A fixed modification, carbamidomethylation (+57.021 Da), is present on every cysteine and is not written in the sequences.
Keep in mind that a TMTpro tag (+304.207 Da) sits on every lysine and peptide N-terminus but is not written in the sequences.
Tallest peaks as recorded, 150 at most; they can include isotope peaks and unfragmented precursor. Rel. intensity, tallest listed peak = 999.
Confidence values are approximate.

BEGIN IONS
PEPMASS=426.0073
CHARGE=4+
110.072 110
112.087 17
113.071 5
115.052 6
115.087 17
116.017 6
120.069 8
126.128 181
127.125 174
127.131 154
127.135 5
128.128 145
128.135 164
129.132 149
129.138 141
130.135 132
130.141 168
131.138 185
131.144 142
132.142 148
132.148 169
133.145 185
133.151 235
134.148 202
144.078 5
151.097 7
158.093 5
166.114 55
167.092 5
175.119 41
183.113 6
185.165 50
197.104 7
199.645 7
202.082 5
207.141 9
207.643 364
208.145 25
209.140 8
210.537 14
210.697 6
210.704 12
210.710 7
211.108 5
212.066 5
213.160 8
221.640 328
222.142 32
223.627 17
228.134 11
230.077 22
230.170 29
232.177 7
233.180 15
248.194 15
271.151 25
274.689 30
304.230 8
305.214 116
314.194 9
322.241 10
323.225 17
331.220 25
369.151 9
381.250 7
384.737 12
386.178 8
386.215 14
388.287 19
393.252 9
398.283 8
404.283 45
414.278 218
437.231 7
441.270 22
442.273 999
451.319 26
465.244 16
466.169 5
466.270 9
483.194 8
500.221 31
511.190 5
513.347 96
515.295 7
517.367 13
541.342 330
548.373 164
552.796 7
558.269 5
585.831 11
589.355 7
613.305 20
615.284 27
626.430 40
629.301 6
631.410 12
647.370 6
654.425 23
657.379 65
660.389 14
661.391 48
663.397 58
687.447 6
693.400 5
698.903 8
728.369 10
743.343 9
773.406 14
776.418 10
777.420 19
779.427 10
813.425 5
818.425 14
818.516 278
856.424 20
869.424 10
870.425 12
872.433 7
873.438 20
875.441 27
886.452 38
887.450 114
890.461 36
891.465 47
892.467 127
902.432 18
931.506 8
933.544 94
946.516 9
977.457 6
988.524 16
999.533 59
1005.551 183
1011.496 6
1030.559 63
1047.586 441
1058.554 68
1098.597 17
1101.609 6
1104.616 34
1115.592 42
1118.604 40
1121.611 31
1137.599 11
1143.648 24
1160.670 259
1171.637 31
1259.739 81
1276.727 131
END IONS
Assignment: HVINDGGRPK
Confidence: high, 99%
Alternatives: none
Elemental formula: C62[13C]14H127N19[15N]4O20
Precursor error: +1.3 ppm
Matched intensity: 72%
Bond coverage: 8 of 9
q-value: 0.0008
Protein: Heat shock cognate 71 kDa protein-like (LOC103059585, A0A9F2WEE5)
Residues: 93-102
Termini: one end was not made by the enzyme
Order not fixed by the main ion series: G7-R8
Peaks accounted for:
ion	m/z
b1	442.273
y7	1047.586
b2	541.342
b1^2	221.640
y5	818.516
y8	1160.670
tag reporter	133.151
a1	414.278
tag reporter	134.148
tag reporter	131.138
tag reporter	133.145
tag reporter	126.128
tag reporter	127.125
tag reporter	132.148
tag reporter	130.141
tag reporter	128.135
y2	548.373
tag reporter	127.131
tag reporter	129.132
tag reporter	132.142
tag reporter	128.128
tag reporter	131.144
tag reporter	129.138
tag reporter	130.135
tag ion	305.214
immonium H	110.072
a2	513.347
y6	933.544
y9	1259.739
y7-NH3	1030.559
int(VI-CO)	185.165
a3	626.430
b1^2 13C	222.142
y2^2	274.689
y1	451.319
int(GGR)	271.151
y8-NH3	1143.648
b3	654.425
int(ND)	230.077
immonium R-NH3	112.087
b4^2	384.737
int(IN)	228.134
int(VI)	213.160
int(DGGR)	386.178
y4^2	381.250
y7-H2O^2	515.295
y3-NH3	687.447
int(ND-CO)	202.082
tag reporter	127.135

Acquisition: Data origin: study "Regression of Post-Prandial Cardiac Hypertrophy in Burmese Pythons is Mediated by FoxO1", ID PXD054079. Sample species: Python bivittatus. Sample details: material: heart ventricle tissue; mixed: pooled feeding timepoints (TMT multiplex). Digestion: trypsin. MS/MS acquired on Q Exactive HF-X. Note that fragments of known charge are reported as if singly charged.